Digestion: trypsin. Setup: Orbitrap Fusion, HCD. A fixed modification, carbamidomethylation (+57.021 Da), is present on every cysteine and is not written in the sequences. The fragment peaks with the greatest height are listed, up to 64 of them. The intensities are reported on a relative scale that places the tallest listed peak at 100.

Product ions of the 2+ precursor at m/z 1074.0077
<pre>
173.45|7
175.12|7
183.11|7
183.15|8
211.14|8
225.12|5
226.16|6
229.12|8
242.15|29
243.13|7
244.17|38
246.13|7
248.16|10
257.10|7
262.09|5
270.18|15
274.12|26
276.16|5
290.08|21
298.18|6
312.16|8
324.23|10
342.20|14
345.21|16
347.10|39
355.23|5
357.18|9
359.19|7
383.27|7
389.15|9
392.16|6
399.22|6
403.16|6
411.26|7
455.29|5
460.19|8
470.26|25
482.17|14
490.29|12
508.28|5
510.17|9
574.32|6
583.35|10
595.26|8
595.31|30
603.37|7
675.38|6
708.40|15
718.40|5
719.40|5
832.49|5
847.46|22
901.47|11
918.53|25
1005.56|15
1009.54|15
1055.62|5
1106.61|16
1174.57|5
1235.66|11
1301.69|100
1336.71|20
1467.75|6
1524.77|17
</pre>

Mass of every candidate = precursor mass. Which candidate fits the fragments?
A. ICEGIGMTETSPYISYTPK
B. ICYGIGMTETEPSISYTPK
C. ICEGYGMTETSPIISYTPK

Best fit: C
In terms of matched b and y ions, the counts are 8 for A, 6 for B and 15 for C.

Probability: 0.99
Peak labels: 244.17 (y2) | 345.21 (y3) | 508.28 (y4) | 595.31 (y5) | 708.40 (y6) | 918.53 (y8) | 1005.56 (y9) | 1106.61 (y10) | 1235.66 (y11) | 1336.71 (y12) | 1467.75 (y13) | 1524.77 (y14) | 274.12 (b2) | 403.16 (b3) | 460.19 (b4) | 226.16 (y2-18) | 246.13 (a2) | 298.18 (internal SPI) | 324.23 (internal PII) | 347.10 (internal CEG) | 399.22 (internal TSPI) | 411.26 (internal SPII) | 510.17 (internal CEGY) | 574.32 (internal PIISY) | 675.38 (internal PIISYT)